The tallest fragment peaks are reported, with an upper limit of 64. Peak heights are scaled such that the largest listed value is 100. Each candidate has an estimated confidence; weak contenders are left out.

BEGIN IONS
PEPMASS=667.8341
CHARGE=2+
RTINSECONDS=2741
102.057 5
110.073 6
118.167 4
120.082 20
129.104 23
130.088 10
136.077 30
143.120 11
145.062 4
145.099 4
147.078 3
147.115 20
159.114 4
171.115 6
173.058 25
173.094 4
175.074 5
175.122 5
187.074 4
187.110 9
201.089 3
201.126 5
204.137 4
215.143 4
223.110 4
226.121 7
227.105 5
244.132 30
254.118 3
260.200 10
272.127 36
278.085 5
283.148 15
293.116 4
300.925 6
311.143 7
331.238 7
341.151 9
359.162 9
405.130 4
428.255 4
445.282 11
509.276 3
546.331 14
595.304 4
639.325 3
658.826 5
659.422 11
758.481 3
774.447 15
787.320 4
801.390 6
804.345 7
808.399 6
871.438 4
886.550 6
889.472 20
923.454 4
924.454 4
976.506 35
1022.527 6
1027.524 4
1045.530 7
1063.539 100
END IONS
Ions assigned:
- y(1) +K, 147.115
- y(2) +L, 260.200
- y(3) +A, 331.238
- y(4) +N, 445.282
- y(5) +T, 546.331
- y(6) +L, 659.422
- y(7) +D, 774.447
- y(8) +D, 889.472
- y(9) +S, 976.506
- y(10) +S, 1063.539
- b(2) +DG, 173.058
- b(3) +V, 272.127
- b(4) +S, 359.162
- y(1)-H2O, 129.104
- y(1)-NH3, 130.088
- y(4)-NH3, 428.255
- y(10)-H2O, 1045.530
- b(3)-H2O, 254.118
- b(4)-H2O, 341.151
- a(2), 145.062
- a(3), 244.132
- precursor-H2O++, 658.826
- int SS-CO, 147.078
- int VS-CO, 159.114
- int SS, 175.074
- int VS, 187.110
- int LT, 215.143
- int SSDD, 405.130
First choice: DGVSSDDLTNALK
Reliability: high
Not ruled out: none
Mods: none; Chemical formula: C54H91N15O24; Theoretical neutral mass: 1333.6361 Da; Precursor mass error: +13.1 ppm; Intensity explained: 66%; Backbone bonds with an ion: 11 of 12; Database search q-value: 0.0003; Protein: 3-dehydroquinate synthase (aroB, A0AB35G176)

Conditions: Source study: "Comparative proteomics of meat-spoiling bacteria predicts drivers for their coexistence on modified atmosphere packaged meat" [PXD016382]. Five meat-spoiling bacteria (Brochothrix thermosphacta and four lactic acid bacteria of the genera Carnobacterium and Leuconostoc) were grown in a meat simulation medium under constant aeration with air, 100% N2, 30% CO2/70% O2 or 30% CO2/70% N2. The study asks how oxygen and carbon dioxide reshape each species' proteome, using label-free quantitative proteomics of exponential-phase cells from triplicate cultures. The sample: material: bacterial cells; medium: meat simulation medium; time: exponential growth phase. Peptides were generated by digestion with trypsin. The peptide ions were fragmented by HCD; the mass spectrometer was Q Exactive HF-X.